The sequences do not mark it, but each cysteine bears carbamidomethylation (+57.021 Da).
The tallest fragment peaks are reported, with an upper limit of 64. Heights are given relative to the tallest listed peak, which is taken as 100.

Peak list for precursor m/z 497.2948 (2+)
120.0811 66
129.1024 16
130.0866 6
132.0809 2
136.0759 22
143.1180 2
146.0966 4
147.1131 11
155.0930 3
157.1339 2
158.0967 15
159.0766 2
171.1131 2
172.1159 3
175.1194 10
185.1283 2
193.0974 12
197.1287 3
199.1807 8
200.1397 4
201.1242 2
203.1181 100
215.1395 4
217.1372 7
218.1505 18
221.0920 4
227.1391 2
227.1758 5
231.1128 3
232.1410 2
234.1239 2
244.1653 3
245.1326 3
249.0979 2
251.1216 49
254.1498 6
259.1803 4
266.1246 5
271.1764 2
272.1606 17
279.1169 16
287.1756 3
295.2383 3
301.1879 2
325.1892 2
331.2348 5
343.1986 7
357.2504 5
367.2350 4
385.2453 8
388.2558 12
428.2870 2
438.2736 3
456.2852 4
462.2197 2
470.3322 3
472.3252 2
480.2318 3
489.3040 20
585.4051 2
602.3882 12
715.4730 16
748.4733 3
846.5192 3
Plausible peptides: {"FMLLTGLAK": "99%"}
PTMs: none
Formula: C47H80N10O11S
Theoretical neutral mass: 992.5729 Da
Precursor mass error: +2.2 ppm
Share of listed intensity explained: 58%
Bond coverage: 8 of 8
Protein match: NAD glycohydrolase translocation F5/8 type C domain-containing protein (TDE_1705, Q73M06)
Measured neutral mass: 992.575 Da
Order taken from the database: none
Identified fragments: 120.0811 imm(F), 129.1024 y1-H2O, 130.0866 y1-NH3, 143.1180 internal GL-CO, 147.1131 y1, 157.1339 internal LA-CO, 159.0766 internal TG, 171.1131 internal GL, 185.1283 internal LA, 197.1287 internal LT-H2O, 199.1807 internal LL-CO, 200.1397 y2-H2O, 201.1242 y2-NH3, 215.1395 internal LT, 217.1372 internal ML-CO, 218.1505 y2, 227.1758 internal LL, 245.1326 internal ML, 251.1216 a2, 254.1498 internal LTG-H2O, 272.1606 internal LTG, 279.1169 b2, 331.2348 y3, 343.1986 internal TGLA, 385.2453 internal LLTG, 388.2558 y4, 489.3040 y5, 602.3882 y6, 715.4730 y7, 846.5192 y8

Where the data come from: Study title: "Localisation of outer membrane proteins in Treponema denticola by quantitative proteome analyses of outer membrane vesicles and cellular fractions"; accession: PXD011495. Species sampled: Treponema denticola ATCC 35405. The sample: strain: ATCC 35405. The digestion used trypsin. Instrument: Q Exactive; fragmentation: HCD.